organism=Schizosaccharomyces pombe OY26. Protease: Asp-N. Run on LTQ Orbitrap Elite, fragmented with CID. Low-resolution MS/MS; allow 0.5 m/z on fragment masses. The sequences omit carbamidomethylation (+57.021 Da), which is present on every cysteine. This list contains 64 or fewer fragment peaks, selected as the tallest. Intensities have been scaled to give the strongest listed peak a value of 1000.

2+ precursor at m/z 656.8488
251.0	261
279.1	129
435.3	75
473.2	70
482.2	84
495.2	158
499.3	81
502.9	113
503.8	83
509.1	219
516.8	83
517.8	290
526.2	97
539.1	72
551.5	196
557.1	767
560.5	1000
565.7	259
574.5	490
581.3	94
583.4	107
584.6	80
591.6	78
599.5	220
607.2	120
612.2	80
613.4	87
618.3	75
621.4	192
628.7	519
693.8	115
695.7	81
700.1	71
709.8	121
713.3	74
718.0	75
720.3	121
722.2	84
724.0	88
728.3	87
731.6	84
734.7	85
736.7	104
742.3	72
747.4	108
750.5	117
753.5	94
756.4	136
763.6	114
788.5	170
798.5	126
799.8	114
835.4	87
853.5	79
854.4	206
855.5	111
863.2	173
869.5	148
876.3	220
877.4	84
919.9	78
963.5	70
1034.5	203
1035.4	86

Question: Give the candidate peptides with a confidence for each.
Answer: DYAKRIESAIF
Estimated probability: 0.99

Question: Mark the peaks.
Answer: 251.0 [a2], 279.1 [y2 or b2], 482.2 [y8(2+) or b8(2+)], 517.8 [y9(2+) or b9(2+)], 574.5 [b10(2+)], 747.4 [b6], 835.4 [y7], 876.3 [b7], 877.4 [b7 M+1], 1034.5 [y9], 1035.4 [y9 M+1]

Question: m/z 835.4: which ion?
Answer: The signal at m/z 835.4 is annotated y7: the last 7 residues (RIESAIF), charge 1+.

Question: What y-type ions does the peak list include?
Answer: y7 and y9.

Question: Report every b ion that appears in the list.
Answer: b6, b7 and b10.